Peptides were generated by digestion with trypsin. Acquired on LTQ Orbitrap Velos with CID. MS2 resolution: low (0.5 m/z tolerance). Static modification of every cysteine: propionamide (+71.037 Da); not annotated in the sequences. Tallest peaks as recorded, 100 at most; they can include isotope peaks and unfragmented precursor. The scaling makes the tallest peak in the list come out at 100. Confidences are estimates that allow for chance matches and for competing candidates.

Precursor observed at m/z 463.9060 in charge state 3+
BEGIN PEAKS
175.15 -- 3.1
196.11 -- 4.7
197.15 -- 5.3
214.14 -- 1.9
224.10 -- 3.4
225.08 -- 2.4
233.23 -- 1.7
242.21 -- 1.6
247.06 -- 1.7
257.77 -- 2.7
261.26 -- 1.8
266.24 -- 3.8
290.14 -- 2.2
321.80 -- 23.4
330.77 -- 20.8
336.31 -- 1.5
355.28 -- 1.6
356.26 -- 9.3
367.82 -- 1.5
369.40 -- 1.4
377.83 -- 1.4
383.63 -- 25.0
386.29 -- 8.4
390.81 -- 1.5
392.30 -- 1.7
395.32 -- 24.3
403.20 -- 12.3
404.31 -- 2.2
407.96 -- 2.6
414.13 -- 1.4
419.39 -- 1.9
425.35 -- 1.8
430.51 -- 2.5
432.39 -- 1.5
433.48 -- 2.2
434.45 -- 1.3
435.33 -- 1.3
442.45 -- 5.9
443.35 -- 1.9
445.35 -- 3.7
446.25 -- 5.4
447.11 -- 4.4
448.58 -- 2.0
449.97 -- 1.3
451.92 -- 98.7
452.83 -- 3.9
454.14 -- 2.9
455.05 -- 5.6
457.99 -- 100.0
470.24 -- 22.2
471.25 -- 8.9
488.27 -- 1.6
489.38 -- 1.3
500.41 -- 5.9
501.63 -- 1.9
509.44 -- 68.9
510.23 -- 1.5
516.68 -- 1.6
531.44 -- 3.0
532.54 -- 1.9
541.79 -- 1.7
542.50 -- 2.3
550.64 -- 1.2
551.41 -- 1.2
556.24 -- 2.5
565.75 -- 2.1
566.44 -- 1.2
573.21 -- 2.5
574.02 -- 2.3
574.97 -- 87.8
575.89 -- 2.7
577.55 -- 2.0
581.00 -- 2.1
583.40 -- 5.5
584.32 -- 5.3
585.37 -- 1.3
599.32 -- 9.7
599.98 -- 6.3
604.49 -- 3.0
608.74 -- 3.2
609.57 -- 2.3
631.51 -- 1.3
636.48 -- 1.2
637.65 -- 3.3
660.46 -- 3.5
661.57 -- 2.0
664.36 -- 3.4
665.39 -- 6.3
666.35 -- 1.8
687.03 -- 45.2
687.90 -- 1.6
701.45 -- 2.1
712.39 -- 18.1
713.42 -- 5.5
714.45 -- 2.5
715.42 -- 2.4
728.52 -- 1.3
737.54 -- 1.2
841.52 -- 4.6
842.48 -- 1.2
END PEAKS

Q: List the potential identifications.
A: QIMDLEEKLDR (0.99)

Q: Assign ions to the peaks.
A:
y1	175.15
b2-H2O	224.10
y2	290.14
y5-H2O++	321.80
y5++	330.77
b3-NH3	356.26
y9+++	383.63
y3-NH3 or y6-H2O++	386.29
y6++	395.32
y3	403.20
y3 isotope	404.31
y7++	451.92
parent-H2O+++	457.99
b4-H2O	470.24
b4-H2O isotope	471.25
y8++	509.44
y4	531.44
y9++	574.97
b10-H2O++	599.32
y5	660.46
b6-H2O	712.39
b6-H2O isotope	713.42

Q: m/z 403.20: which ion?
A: Assignment for m/z 403.20: y3, i.e. the last 3 residues (LDR), charge 1+.